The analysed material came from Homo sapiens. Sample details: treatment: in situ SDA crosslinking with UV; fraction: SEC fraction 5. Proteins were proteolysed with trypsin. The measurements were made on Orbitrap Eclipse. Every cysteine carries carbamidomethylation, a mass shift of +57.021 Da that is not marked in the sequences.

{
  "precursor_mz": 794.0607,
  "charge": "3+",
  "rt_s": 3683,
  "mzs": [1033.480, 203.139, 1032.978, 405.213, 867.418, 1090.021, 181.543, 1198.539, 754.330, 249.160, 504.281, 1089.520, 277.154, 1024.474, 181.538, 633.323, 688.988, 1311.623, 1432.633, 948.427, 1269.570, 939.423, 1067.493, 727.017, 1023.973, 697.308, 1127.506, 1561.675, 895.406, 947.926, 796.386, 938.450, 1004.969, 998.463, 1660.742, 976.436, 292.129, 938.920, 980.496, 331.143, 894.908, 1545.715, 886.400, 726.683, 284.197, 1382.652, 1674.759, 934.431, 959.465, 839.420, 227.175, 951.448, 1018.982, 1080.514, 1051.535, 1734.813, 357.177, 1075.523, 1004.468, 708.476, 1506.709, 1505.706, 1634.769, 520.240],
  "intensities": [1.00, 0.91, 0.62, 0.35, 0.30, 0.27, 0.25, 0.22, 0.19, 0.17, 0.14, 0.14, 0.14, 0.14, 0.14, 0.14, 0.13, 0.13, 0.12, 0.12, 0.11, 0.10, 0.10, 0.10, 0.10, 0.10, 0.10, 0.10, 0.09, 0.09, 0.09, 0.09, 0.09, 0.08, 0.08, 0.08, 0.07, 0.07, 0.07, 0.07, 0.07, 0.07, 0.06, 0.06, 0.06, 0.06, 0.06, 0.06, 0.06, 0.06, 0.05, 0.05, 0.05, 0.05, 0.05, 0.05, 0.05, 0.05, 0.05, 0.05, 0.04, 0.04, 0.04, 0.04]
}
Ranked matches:
1. LYQVEYAMEAIGHAGTCLGILA (99%)
Monoisotopic mass: 2379.1603 Da | Intensity explained: 71% | Bonds covered: 16 of 21 | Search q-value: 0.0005 | Measured neutral mass: 2379.160 Da | Peptide ends: one end was not made by the enzyme | Stretches of unproven order: L1-Y2, G12-H13, A14-T16, L21-A22
Matched peaks: {"y2": 203.139, "b2": 277.154, "b3": 405.213, "b4": 504.281, "b5": 633.323, "b6": 796.386, "b7": 867.418, "b8": 998.463, "b9": 1127.506, "b10": 1198.539, "b11": 1311.623, "b13": 1505.706, "b16": 1734.813, "b17++": 947.926, "b18++": 1004.468, "b19++": 1032.978, "b20++": 1089.520, "y11-H2O": 1051.535, "b17-H2O++": 938.920, "b19-H2O++": 1023.973, "b19-NH3++": 1024.474, "b20-H2O++": 1080.514, "a2": 249.160, "internal-IL": 227.175, "internal-LGI": 284.197, "internal-YQ": 292.129, "internal-CLG": 331.143, "internal-QVE": 357.177, "internal-YQVE": 520.240, "b17-H2O++ isotope": 939.423, "b17++ isotope": 948.427, "b18++ isotope": 1004.969, "b19++ isotope": 1033.480, "b20++ isotope": 1090.021, "b13 isotope": 1506.709}